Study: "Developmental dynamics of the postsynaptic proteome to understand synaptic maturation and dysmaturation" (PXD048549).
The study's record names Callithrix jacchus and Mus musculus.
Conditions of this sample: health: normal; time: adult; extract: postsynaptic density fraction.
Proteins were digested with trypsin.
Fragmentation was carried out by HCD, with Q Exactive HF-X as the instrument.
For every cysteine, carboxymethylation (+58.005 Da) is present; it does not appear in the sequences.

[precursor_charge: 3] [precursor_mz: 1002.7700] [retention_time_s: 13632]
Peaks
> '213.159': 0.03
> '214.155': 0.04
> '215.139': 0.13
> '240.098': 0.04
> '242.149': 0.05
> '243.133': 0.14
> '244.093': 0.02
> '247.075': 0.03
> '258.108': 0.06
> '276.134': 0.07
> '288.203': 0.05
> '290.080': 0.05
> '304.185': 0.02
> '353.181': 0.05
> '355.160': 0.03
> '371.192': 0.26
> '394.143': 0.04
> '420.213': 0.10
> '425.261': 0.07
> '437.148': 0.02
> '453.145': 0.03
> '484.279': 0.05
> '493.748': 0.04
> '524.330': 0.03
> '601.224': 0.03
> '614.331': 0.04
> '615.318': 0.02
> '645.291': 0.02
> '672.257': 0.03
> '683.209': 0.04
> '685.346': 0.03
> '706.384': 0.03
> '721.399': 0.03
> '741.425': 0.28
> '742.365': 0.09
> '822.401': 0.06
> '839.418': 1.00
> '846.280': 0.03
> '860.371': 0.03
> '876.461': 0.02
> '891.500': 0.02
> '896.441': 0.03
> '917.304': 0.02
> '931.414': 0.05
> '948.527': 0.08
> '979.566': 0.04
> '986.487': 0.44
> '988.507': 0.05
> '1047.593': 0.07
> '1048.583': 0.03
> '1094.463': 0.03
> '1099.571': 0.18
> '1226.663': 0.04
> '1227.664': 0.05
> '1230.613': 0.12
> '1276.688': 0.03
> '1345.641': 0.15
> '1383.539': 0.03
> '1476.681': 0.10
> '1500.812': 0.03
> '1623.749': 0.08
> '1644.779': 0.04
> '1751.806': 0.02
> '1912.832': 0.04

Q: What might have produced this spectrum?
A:
  IEQLCSGAAYCQFMDMLFPGCVHLR | very strong, 99%

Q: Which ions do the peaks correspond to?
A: 214.155: internal-QL-CO, 215.139: a2, 240.098: internal-EQ-H2O, 242.149: internal-QL, 243.133: b2, 247.075: internal-MD, 258.108: internal-EQ, 276.134: internal-QF, 288.203: y2, 290.080: internal-CQ, 353.181: b3-H2O, 371.192: b3, 394.143: internal-FMD, 420.213: y7++, 425.261: y3, 437.148: internal-CQF, 453.145: internal-YCQ, 484.279: b4, 493.748: y8++, 524.330: y4, 645.291: b5, 685.346: y5, 742.365: y6, 839.418: y7, 931.414: b9, 986.487: y8, 1099.571: y9, 1230.613: y10, 1345.641: y11, 1476.681: y12, 1623.749: y13, 1751.806: y14, 1912.832: y15

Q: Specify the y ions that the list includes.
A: y2, y3, y4, y5, y6, y7, y8, y9, y10, y11, y12, y13, y14 and y15.

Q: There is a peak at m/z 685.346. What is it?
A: The ion at m/z 685.346 is y5, corresponding to the last 5 residues (CVHLR), charge 1+.